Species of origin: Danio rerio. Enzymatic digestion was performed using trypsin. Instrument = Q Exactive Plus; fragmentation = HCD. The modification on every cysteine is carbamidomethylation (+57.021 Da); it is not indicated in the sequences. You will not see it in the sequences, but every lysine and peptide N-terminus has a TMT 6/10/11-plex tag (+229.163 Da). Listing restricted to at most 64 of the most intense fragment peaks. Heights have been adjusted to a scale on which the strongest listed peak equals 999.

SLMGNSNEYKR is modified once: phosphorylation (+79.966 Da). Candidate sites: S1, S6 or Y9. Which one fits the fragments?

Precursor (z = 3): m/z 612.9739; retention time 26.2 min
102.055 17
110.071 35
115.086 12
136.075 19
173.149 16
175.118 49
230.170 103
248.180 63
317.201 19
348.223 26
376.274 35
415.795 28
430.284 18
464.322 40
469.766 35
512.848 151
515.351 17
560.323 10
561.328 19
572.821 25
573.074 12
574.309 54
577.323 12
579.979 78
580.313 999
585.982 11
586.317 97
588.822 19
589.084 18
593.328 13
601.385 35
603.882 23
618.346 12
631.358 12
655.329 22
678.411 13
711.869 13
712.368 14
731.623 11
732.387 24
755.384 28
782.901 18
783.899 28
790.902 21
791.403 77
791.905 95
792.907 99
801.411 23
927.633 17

The assignment to S6 agrees with y3²⁺ at 348.223 and y5²⁺ at 469.766, while the assignment to Y9 does not. A modification at S6 accounts for b1 at 317.201, b3 at 561.328 and b5 at 732.387, whereas one at S1 does not. S6 carries the modification: SLMGNS[Phospho]NEYKR.

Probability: 99%
What each peak is: {"102.06": "immonium E", "136.08": "immonium Y", "175.12": "y1", "230.17": "cleaved tag", "317.20": "b1", "348.22": "y3²⁺", "430.28": "b2", "469.77": "y5²⁺", "515.35": "y2-NH3", "561.33": "b3", "580.31": "parent-H3PO4³⁺", "618.35": "b4", "655.33": "y9-H3PO4²⁺", "678.41": "y3-NH3", "711.87": "y10-H3PO4²⁺", "712.37": "y10-H3PO4²⁺ M+1", "732.39": "b5", "801.41": "b6-H3PO4"}